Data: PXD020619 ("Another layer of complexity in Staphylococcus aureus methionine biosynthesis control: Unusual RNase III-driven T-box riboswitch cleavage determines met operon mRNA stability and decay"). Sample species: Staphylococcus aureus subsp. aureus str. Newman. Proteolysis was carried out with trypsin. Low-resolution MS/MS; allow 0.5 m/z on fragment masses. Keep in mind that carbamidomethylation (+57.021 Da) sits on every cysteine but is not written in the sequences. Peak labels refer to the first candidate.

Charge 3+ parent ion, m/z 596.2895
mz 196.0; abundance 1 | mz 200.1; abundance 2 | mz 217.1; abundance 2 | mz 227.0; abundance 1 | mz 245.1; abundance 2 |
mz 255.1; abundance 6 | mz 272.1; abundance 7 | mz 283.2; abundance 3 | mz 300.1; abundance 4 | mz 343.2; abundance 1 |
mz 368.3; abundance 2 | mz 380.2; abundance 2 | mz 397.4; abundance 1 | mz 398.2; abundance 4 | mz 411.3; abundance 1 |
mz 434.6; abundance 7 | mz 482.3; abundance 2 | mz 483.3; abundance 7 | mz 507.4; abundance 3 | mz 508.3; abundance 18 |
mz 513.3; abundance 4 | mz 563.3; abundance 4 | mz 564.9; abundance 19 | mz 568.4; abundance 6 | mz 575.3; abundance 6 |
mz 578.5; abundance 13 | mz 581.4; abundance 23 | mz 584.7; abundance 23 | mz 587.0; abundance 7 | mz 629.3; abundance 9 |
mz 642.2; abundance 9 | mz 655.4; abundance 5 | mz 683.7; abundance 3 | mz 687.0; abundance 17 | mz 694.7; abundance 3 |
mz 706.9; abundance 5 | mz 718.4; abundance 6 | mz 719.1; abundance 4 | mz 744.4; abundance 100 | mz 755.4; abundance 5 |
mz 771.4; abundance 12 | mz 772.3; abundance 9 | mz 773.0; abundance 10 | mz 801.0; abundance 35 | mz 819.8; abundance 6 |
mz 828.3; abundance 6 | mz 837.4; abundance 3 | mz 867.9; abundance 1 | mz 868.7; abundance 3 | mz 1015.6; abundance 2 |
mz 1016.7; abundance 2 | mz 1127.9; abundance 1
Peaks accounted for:
a2: 272.1
b2: 300.1
y7 2+: 434.6
y9 2+: 564.9
y10 2+: 629.3
b5-NH3: 642.2
y5: 655.4
y11 2+: 687.0
y12 2+: 744.4
y13 2+: 801.0
y8: 1015.6
Interpretation: WLDDELFNVEHFSK[Label:13C(6)15N(2)] (confidence 99%)
Modified residues: a heavy SILAC label on K14
Error: +0.7 ppm
Species: Staphylococcus aureus
Observed mass: 1785.847 Da